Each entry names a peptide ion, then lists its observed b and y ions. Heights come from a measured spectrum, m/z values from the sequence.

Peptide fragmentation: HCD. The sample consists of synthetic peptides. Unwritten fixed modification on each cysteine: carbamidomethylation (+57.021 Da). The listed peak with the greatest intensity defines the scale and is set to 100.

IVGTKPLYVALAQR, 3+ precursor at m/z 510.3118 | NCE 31
175.119 <18> y1
213.160 <37> b2
244.153 <3> y4^2+
270.181 <2> b3
279.672 <2> y5^2+
303.178 <9> y2
329.206 <1> y6^2+
355.234 <1> b7^2+
371.229 <2> b4
374.215 <58> y3
436.766 <3> b8^2+
486.300 <2> b9^2+
487.299 <56> y4
499.324 <2> b5
515.806 <11> y9^2+
558.336 <100> y5
579.853 <16> y10^2+
596.377 <3> b6
630.377 <1> y11^2+
657.404 <37> y6
658.888 <36> y12^2+
708.422 <25> y13^2+
820.468 <21> y7
872.524 <24> b8
933.552 <8> y8
971.592 <4> b9
1030.604 <100> y9
1042.630 <4> b10
1158.699 <1> y10

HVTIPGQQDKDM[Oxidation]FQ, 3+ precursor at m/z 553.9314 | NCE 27
147.076 <75> y1
237.135 <48> b2
274.663 <10> b5^2+
294.145 <18> y2
303.174 <7> b6^2+
338.182 <22> b3
367.203 <8> b7^2+
431.233 <3> b8^2+
441.180 <2> y3
451.266 <100> b4
464.197 <4> y7^2+
528.227 <1> y8^2+
548.319 <1> b5
556.737 <1> y9^2+
605.264 <5> y10^2+
605.341 <19> b6
610.307 <14> b11^2+
683.825 <29> b12^2+
733.399 <11> b7
757.359 <7> b13^2+
799.329 <18> y6
861.458 <2> b8
927.388 <12> y7
976.485 <2> b9
1112.468 <2> y9

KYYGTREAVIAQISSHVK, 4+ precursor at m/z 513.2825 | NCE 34
147.113 <43> y1
246.181 <9> y2
279.156 <6> y5^2+
292.166 <6> b2
300.152 <3> b7^3+
335.698 <6> y6^2+
383.240 <12> y3
470.272 <19> y4
485.243 <22> b8^2+
491.788 <5> y9^2+
513.626 <18> y14^3+
534.777 <100> b9^2+
557.304 <80> y5
591.319 <74> b10^2+
602.316 <5> b16^3+
626.838 <37> b11^2+
635.339 <23> b17^3+
641.343 <3> y17^3+
641.362 <3> y12^2+
670.388 <51> y6
690.867 <17> b12^2+
798.447 <15> y7
834.441 <4> b15^2+
869.484 <7> y8
961.510 <4> y17^2+
969.479 <6> b8
1068.547 <16> b9
1181.631 <4> b10
1252.668 <5> b11

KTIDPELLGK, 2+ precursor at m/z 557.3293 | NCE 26
147.113 <10> y1
204.134 <36> y2
230.150 <16> b2
317.218 <15> y3
328.703 <1> y6^2+
342.682 <1> b6^2+
343.234 <7> b3
399.224 <2> b7^2+
430.302 <10> y4
442.758 <1> y8^2+
455.766 <1> b8^2+
458.261 <55> b4
484.277 <1> b9^2+
493.282 <1> y9^2+
559.345 <1> y5
656.398 <100> y6
684.356 <8> b6
771.425 <27> y7
797.440 <12> b7
884.509 <45> y8
910.524 <17> b8
967.546 <16> b9
985.556 <72> y9